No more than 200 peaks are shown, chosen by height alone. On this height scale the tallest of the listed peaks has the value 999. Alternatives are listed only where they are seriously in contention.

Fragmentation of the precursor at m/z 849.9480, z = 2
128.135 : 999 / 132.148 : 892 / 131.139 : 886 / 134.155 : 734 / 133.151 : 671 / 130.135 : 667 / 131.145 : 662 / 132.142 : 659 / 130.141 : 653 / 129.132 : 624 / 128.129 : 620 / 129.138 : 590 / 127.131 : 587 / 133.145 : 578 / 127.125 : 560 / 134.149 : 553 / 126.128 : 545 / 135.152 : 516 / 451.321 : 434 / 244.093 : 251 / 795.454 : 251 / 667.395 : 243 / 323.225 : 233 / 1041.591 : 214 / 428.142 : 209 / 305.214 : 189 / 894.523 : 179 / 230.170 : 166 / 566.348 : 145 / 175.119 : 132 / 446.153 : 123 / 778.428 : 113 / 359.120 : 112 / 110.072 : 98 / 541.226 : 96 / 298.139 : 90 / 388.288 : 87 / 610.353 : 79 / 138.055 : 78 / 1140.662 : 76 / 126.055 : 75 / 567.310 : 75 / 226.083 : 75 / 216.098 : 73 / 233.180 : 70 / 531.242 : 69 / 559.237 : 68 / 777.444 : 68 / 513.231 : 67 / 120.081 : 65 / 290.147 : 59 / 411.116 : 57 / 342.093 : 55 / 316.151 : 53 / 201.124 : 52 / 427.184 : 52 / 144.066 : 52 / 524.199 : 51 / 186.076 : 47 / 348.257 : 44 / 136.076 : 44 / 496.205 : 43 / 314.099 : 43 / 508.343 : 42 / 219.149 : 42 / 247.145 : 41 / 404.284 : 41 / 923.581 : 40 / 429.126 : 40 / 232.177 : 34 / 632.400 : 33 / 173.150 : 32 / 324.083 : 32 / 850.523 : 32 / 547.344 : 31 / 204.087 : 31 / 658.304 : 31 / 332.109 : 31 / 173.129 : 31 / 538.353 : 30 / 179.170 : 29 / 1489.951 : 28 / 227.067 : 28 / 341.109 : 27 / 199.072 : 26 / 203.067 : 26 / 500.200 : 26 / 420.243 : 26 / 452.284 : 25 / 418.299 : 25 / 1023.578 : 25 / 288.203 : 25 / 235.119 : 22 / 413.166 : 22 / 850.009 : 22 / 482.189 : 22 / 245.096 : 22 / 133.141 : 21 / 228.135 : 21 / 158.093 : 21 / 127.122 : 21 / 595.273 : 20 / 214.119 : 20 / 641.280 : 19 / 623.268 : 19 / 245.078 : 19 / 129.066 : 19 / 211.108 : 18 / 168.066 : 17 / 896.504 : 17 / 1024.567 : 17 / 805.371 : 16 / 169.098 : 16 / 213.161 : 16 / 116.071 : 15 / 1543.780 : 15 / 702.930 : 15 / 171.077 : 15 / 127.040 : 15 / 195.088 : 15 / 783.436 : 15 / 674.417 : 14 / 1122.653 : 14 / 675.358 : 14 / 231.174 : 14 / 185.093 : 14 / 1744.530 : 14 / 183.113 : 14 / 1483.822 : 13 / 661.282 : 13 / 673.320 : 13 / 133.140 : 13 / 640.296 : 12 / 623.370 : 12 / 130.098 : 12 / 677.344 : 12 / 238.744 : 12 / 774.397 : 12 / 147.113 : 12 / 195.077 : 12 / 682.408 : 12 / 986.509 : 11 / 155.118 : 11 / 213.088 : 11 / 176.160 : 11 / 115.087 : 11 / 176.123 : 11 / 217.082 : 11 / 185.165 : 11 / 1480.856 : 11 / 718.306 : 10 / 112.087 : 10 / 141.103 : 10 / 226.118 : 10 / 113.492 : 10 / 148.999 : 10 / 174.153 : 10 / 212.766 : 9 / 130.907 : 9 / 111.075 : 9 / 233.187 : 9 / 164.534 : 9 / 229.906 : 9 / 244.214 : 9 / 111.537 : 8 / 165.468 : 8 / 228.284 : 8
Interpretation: NEDSLVFVQTDK(+304.21)
Confidence in the match: 0.99
Alternatives: none
Modifications: a TMTpro tag on K12
Chemical formula: C68[13C]7H120N16[15N]2O26
Mass error: +1.0 ppm
Share of listed intensity explained: 84%
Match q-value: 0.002
Source protein: Alpha-2-macroglobulin (A2M, P01023)
Position in protein: 124-135
Organism: Homo sapiens
Order taken from the database: N1-E2
Peak identities: 128.135 -> tag reporter, 132.148 -> tag reporter, 131.139 -> tag reporter, 134.155 -> tag reporter, 133.151 -> tag reporter, 130.135 -> tag reporter, 131.145 -> tag reporter, 132.142 -> tag reporter, 130.141 -> tag reporter, 129.132 -> tag reporter, 128.129 -> tag reporter, 129.138 -> tag reporter, 127.131 -> tag reporter, 133.145 -> tag reporter, 127.125 -> tag reporter, 134.149 -> tag reporter, 126.128 -> tag reporter, 135.152 -> tag reporter, 451.321 -> y1, 244.093 -> b2, 795.454 -> y4, 667.395 -> y3, 1041.591 -> y6, 428.142 -> b4-H2O, 305.214 -> intact tag, 894.523 -> y5, 566.348 -> y2, 446.153 -> b4, 778.428 -> y4-NH3, 359.120 -> b3, 541.226 -> b5-H2O, 298.139 -> int(DSL-H2O), 1140.662 -> y7, 226.083 -> b2-H2O, 216.098 -> a2, 531.242 -> a5, 559.237 -> b5, 777.444 -> y4-H2O, 120.081 -> F immonium, 342.093 -> b3-NH3, 316.151 -> int(DSL), 201.124 -> int(SL), 314.099 -> int(EDS-H2O), 219.149 -> int(VF-CO), 247.145 -> int(VF), 429.126 -> b4-NH3, 658.304 -> b6, 332.109 -> int(EDS), 173.129 -> int(SL-CO), 227.067 -> b2-NH3, 341.109 -> b3-H2O, 199.072 -> int(TD-H2O), 203.067 -> int(DS), 1023.578 -> y6-H2O, 245.096 -> b2+i, 133.141 -> tag reporter, 228.135 -> int(VQ), 127.122 -> tag reporter, 641.280 -> b6-NH3, 245.078 -> int(ED), 1024.567 -> y6-NH3, 805.371 -> b7, 213.161 -> int(LV), 1122.653 -> y7-H2O, 183.113 -> int(SL-H2O), 133.140 -> tag reporter, 640.296 -> b6-H2O, 217.082 -> int(TD), 185.165 -> int(LV-CO)

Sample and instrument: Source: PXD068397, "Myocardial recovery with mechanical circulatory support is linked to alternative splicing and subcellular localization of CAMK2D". The sample derives from Homo sapiens. Enzyme: trypsin. The instrument was Q Exactive HF-X. Fragments with a clear isotope pattern were recalculated as singly charged ions.